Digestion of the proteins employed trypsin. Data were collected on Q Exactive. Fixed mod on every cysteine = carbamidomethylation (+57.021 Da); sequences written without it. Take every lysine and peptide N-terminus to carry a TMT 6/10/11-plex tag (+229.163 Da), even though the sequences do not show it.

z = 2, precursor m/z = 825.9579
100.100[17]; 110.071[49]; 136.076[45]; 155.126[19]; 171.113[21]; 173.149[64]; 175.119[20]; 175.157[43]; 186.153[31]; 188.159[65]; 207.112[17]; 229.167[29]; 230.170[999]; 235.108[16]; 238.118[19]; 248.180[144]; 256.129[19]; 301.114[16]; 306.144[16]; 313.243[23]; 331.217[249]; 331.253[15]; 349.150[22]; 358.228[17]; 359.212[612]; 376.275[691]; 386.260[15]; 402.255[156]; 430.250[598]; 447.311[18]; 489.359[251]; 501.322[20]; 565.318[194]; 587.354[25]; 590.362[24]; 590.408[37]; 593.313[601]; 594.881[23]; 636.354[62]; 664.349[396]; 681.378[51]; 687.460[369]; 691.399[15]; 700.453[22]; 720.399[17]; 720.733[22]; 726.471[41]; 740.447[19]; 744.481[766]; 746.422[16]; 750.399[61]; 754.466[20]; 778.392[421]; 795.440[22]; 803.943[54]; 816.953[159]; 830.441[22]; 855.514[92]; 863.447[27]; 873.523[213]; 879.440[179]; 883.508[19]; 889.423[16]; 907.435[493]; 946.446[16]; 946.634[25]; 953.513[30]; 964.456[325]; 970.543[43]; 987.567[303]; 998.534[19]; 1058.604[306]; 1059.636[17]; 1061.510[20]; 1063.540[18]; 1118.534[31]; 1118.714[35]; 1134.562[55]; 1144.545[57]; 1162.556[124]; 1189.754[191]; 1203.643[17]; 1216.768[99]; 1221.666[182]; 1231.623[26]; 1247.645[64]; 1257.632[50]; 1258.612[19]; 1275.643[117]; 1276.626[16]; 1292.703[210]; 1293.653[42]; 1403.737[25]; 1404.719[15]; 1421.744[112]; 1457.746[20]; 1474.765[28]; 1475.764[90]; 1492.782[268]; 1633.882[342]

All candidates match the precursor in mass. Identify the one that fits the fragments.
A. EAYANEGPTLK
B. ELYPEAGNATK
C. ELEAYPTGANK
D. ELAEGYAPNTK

Best fit: A

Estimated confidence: firm, 99%
Peak identities: y1 = 376.275, y2 = 489.359, y3 = 590.408, y4 = 687.460, y5 = 744.481, y6 = 873.523, y7 = 987.567, y8 = 1058.604, y9 = 1221.666, y10 = 1292.703, b1 = 359.212, b2 = 430.250, b3 = 593.313, b4 = 664.349, b5 = 778.392, b6 = 907.435, b7 = 964.456, b8 = 1061.510, b9 = 1162.556, b10 = 1275.643, y5-H2O = 726.471, y6-H2O = 855.514, y7-NH3 = 970.543, b6-H2O = 889.423, b7-H2O = 946.446, b9-H2O = 1144.545, b10-H2O = 1257.632, b10-NH3 = 1258.612, a1 = 331.217, a2 = 402.255, a3 = 565.318, a4 = 636.354, a5 = 750.399, a6 = 879.440, a9 = 1134.562, a10 = 1247.645, precursor-H2O^2 = 816.953, internal AY-CO = 207.112, internal AY = 235.108, internal GPT-H2O = 238.118, internal GPT = 256.129, internal NEG = 301.114, internal AYA = 306.144, internal YAN = 349.150, immonium Y = 136.076, tag ion = 230.170